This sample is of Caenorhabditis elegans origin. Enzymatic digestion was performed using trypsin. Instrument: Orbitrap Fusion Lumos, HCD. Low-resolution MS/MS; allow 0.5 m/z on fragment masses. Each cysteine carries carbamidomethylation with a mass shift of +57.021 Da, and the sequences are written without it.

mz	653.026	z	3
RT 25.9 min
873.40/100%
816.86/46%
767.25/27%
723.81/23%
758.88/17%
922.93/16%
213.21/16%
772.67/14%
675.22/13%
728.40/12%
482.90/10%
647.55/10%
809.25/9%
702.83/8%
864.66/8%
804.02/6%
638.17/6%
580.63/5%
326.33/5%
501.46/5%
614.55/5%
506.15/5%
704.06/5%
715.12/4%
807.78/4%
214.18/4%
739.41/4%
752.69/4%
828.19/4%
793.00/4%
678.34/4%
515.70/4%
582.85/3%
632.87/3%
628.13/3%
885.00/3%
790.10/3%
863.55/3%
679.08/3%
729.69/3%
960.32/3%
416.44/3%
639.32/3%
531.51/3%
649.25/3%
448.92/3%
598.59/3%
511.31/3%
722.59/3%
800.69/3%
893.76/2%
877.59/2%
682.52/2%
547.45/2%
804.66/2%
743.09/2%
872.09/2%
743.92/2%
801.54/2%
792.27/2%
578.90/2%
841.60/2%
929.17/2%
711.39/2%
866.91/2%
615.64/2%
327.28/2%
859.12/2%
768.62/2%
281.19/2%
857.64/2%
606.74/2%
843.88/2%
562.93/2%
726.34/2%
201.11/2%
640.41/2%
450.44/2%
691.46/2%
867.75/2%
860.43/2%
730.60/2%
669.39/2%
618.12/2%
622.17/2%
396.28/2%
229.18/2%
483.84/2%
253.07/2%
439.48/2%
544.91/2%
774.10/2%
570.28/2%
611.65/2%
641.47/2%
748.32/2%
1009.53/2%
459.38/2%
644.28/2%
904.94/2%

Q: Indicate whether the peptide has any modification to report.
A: Nope.

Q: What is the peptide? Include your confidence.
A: IVLVEEDLERTEDRLK
Confidence in the match: 0.99
Not ruled out: none found

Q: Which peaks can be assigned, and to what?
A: b2 at 213.21, b3 at 326.33, y3 at 416.44, y11 2+ at 702.83, y12 2+ at 767.25, y13 2+ at 816.86, y14 2+ at 873.40, y15 2+ at 922.93

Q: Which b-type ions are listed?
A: b2 and b3.

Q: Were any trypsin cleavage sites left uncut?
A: 2; cleavage was missed after R10 and R14.

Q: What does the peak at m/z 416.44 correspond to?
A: mz=416.44; ion=y3; description=the last 3 residues (RLK), charge 1+

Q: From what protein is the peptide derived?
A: Tropomyosin isoforms c/e (lev-11, Q27249), residues 64 to 79.